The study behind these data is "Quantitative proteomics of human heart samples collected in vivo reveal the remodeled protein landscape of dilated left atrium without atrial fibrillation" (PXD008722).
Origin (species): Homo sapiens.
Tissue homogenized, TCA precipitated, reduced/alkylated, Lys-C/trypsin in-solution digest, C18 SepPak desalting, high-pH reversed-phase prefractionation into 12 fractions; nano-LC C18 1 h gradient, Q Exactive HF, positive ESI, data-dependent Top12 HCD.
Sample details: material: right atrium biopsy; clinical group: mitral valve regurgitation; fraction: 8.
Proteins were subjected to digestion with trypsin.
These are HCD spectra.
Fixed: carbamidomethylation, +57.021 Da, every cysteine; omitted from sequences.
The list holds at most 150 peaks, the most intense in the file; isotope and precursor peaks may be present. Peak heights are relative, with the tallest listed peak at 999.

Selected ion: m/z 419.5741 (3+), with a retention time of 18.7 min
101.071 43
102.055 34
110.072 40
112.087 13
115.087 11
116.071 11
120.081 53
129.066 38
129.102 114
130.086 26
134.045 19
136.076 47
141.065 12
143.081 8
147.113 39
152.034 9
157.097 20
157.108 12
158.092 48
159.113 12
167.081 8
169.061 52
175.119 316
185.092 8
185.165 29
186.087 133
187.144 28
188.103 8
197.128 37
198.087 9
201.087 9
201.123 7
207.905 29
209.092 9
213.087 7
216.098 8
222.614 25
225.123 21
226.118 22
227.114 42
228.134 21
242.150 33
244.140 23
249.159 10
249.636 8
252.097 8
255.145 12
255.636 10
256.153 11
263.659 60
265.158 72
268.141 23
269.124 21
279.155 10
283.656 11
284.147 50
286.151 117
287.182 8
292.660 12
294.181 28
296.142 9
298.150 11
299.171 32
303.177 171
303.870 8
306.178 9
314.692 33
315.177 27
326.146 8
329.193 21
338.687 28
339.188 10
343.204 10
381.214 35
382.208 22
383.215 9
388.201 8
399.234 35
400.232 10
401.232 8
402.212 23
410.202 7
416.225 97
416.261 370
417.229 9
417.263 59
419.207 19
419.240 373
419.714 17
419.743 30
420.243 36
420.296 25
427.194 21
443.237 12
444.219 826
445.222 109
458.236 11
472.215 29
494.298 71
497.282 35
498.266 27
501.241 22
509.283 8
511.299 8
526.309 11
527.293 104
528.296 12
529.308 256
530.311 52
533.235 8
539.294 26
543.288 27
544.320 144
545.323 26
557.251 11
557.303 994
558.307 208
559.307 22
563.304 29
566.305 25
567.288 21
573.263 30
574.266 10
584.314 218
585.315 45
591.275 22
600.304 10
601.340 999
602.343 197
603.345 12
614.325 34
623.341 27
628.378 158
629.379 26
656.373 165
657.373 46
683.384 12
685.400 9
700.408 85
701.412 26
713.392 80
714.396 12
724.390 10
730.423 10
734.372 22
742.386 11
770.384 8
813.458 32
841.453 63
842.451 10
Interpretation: SRAELVGQLQR (prob. 99%)
Precursor error: +0.6 ppm; Bonds covered: 9 of 10; Protein match: Phospholysine phosphohistidine inorganic pyrophosphate phosphatase (LHPP, Q9H008); Protein positions: 60-70; Species: Homo sapiens; Measured neutral mass: 1255.700 Da; Residues the ladder does not order: S1-R2
Assigned peaks: 101.071 immonium Q, 102.055 immonium E, 112.087 immonium R-NH3, 129.102 internal VG-CO, 157.097 internal VG, 157.108 y1-H2O, 158.092 b3^2, 175.119 y1, 186.087 internal GQ, 201.087 internal AE, 222.614 b4^2, 227.114 b2-NH3, 242.150 internal QL, 244.140 b2, 279.155 b5^2, 286.151 y2-NH3, 287.182 a3, 292.660 y5-NH3^2, 298.150 b3-NH3, 299.171 internal GQL, 303.177 y2, 315.177 b3, 399.234 y3-NH3, 416.225 a4, 416.261 y3, 417.229 a4+i, 417.263 y3+i, 427.194 b4-NH3, 444.219 b4, 445.222 b4+i, 526.309 y4-H2O, 527.293 y4-NH3, 528.296 y4-NH3+i, 529.308 a5, 530.311 a5+i, 539.294 b5-H2O, 544.320 y4, 545.323 y4+i, 557.303 b5, 558.307 b5+i, 559.307 b5+2i, 584.314 y5-NH3, 585.315 y5-NH3+i, 601.340 y5, 602.343 y5+i, 603.345 y5+2i, 628.378 a6, 629.379 a6+i, 656.373 b6, 657.373 b6+i, 683.384 y6-NH3, 685.400 a7, 700.408 y6, 701.412 y6+i, 713.392 b7, 714.396 b7+i, 813.458 a8, 841.453 b8, 842.451 b8+i